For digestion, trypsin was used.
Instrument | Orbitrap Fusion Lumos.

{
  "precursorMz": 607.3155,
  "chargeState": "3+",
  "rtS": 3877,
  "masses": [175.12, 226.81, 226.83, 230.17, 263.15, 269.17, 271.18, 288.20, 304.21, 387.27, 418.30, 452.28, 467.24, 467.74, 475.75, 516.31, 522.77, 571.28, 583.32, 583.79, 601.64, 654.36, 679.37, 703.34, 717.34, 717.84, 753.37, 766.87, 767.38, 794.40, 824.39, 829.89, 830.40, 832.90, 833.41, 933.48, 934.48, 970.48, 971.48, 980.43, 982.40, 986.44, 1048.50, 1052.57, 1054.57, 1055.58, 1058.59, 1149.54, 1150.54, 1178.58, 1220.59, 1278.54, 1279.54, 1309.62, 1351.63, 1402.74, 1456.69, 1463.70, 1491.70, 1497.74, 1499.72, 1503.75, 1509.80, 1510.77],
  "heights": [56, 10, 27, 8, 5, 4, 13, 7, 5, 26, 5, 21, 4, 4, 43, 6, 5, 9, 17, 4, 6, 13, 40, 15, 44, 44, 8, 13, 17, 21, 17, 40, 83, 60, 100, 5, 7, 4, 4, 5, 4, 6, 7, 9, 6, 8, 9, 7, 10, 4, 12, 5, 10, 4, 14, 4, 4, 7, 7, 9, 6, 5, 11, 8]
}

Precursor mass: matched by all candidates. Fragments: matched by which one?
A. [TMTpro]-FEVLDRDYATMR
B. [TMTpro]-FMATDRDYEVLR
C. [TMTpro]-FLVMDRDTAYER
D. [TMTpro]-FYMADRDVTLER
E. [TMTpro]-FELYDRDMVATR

[TMTpro]-FMATDRDYEVLR, choice B. Matched b and y ions stand at 2 for A, 14 for B, 2 for C, 2 for D and 2 for E.

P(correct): 0.99
Interpreted peaks: 175.12 = y1; 288.20 = y2; 387.27 = y3; 516.31 = y4; 679.37 = y5; 794.40 = y6; 475.75 = y7++; 583.79 = y9++; 452.28 = b1; 583.32 = b2; 654.36 = b3; 571.28 = b7++; 717.34 = b9++; 766.87 = b10++; 271.18 = y2-NH3; 933.48 = y7-NH3; 467.24 = y7-NH3++; 1048.50 = y8-NH3; 1149.54 = y9-NH3; 1220.59 = y10-NH3; 1351.63 = y11-NH3; 601.64 = precursor-NH3+++; 467.74 = y7-NH3++ isotope; 717.84 = b9++ isotope; 767.38 = b10++ isotope; 1150.54 = y9-NH3 isotope